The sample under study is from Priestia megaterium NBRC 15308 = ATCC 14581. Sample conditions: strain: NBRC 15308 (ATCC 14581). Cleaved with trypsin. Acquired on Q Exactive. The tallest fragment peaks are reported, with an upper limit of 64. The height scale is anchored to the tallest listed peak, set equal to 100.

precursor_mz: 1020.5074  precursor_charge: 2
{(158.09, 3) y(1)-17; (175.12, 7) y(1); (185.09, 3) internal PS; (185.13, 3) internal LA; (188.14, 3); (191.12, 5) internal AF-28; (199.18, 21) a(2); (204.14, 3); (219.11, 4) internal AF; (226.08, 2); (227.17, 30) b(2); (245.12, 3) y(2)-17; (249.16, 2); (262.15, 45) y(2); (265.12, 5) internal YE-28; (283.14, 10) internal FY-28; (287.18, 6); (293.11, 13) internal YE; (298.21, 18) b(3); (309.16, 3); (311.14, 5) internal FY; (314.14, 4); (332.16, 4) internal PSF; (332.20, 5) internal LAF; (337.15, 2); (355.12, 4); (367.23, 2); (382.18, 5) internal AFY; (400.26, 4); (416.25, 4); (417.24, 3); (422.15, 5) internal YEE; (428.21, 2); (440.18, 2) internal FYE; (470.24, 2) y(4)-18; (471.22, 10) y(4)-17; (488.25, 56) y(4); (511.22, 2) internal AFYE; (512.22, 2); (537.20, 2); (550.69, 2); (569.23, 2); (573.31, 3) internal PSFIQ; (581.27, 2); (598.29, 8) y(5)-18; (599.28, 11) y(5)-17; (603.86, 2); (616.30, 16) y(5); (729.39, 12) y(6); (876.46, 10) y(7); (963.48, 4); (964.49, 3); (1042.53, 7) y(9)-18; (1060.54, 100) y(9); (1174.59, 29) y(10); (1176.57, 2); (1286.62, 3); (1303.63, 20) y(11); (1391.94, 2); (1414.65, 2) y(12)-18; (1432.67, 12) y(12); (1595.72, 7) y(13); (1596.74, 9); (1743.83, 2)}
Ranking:
1) LLAFYEENPSFIQPESR	near certain
Mods: none | Calculated monoisotopic mass: 2039.0000 Da | Explained intensity: 87% | Backbone bonds with an ion: 13 of 16 | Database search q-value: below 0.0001 | Neutral mass: 2039.000 Da